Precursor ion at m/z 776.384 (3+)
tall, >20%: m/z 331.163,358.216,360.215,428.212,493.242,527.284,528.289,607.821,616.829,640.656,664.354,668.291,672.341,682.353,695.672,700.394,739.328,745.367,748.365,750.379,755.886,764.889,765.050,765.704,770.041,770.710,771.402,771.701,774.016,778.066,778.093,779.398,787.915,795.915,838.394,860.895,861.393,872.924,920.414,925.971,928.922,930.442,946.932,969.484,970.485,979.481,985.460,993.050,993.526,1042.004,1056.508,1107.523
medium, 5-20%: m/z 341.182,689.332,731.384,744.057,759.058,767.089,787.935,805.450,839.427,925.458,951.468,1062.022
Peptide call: IMLLNNEEKGEAFVAENYDK 90%
Modified residues: none; Calculated mass: 2326.1151 Da; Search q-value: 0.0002; Organism: Phocaeicola dorei; Measured neutral mass: 2326.130 Da; Order taken from the database: N5-E11, E16-K20
Ion assignments:
| m/z | ion |
|---|---|
| 1042.004 | y18^2+ |
| 985.460 | y8 |
| 928.922 | y16^2+ |
| 739.328 | y6 |
| 838.394 | y7 |
| 358.216 | b3 |
| 770.710 | precursor-NH3^3+ |
| 682.353 | b6-NH3 |
| 493.242 | y8^2+ |
| 1107.523 | y19^2+ |
| 1056.508 | y9 |
| 745.367 | b13^2+ |
| 920.414 | y16-NH3^2+ |
| 668.291 | y5 |

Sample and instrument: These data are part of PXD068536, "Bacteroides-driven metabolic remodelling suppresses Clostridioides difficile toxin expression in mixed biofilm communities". Sampled organism(s): Phocaeicola dorei CL02T00C15. Experimental condition: strain: CL02T00C15; medium: SAB+ broth. The proteins were cleaved with trypsin. Note that the instrument was timsTOF Pro.